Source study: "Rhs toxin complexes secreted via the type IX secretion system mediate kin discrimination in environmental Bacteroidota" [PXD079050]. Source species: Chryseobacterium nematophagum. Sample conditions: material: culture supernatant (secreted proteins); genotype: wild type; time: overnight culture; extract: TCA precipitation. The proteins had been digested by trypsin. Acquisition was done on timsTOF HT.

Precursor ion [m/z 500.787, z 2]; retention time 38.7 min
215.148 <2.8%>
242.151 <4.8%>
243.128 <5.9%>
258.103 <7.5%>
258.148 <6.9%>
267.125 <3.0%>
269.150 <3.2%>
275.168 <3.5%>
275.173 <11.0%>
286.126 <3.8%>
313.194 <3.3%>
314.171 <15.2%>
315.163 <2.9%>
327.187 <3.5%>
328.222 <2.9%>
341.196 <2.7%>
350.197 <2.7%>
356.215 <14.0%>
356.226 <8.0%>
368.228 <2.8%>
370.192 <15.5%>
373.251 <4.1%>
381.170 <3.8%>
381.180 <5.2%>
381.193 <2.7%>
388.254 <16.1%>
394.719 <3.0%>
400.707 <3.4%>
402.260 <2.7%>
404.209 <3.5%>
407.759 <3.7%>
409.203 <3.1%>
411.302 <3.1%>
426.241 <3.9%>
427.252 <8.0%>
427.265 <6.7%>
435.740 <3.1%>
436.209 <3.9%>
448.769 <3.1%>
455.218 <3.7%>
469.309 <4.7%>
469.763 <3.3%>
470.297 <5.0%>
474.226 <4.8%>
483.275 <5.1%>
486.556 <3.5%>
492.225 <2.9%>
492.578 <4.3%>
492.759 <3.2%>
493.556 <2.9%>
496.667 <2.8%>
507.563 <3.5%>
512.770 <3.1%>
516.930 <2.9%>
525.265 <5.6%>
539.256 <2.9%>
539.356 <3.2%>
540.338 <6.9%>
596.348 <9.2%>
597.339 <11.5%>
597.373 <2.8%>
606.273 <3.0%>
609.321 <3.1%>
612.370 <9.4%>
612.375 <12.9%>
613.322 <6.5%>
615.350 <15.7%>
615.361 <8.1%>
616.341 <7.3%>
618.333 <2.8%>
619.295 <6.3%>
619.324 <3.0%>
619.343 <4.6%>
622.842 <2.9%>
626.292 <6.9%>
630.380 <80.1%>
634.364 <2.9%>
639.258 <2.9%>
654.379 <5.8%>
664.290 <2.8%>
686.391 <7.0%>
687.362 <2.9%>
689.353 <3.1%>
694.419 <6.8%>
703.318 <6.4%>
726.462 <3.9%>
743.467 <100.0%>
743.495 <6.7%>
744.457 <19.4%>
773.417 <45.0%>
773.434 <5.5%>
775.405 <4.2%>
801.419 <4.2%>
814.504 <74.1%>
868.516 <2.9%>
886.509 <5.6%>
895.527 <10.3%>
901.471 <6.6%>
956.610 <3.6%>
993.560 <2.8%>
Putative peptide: DAALEILQK [95%]
Modifications: none
Calculated mass: 999.5601 Da
Matched intensity: 40%
Bonds covered: 5 of 8
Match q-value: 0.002
Protein: 6,7-dimethyl-8-ribityllumazine synthase (ribH, A0A3M7LFM8)
Measured neutral mass: 999.559 Da
Residues whose order the peaks leave open: D1-A2, E5-I6, Q8-K9
Explained peaks:
- 258.15: y2-NH3
- 275.17: y2
- 314.17: internal-ALE
- 388.25: y3
- 407.76: y7++
- 612.37: y5-H2O
- 613.32: b6
- 630.38: y5
- 743.47: y6
- 814.50: y7
- 868.52: y8-NH3